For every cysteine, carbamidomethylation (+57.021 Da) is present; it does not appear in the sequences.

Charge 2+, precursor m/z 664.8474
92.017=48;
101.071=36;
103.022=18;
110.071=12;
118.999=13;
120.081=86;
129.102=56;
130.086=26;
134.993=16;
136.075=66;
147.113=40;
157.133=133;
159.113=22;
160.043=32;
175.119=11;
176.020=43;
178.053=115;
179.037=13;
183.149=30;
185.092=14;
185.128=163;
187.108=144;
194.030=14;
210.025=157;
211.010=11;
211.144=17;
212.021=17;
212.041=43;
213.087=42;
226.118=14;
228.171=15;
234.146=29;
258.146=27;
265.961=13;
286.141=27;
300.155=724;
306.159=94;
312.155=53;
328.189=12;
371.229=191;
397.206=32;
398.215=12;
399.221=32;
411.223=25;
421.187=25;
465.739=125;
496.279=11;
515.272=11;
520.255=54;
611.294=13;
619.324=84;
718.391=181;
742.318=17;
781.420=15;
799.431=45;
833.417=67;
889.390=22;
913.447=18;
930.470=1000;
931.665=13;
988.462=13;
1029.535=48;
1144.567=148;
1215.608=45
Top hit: IADVPDVVVDRM [0.99]
Modified residues: none
Calculated monoisotopic mass: 1327.6806 Da
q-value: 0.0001
Taxon: Drosophila melanogaster
Neutral mass: 1327.680 Da
Assignments: {"a2": 157.133, "PD-CO internal": 185.092, "b2": 185.128, "PD internal": 213.087, "ADV internal": 286.141, "b3": 300.155, "y2": 306.159, "DVP internal": 312.155, "a4": 371.229, "b4": 399.221, "VPDV internal": 411.223, "y3": 421.187, "y8²⁺": 465.739, "b5": 496.279, "y9²⁺": 515.272, "y4": 520.255, "y5": 619.324, "y6": 718.391, "y7": 833.417, "y8-NH3": 913.447, "y8": 930.470, "y9": 1029.535, "y10": 1144.567, "y11": 1215.608}

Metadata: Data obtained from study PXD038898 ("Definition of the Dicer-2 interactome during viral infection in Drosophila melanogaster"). Organism(s): Drosophila melanogaster. Sample details: material: whole adult flies; extract: anti-GFP immunoprecipitate. Cleaved with trypsin. For these measurements the instrument was Q Exactive.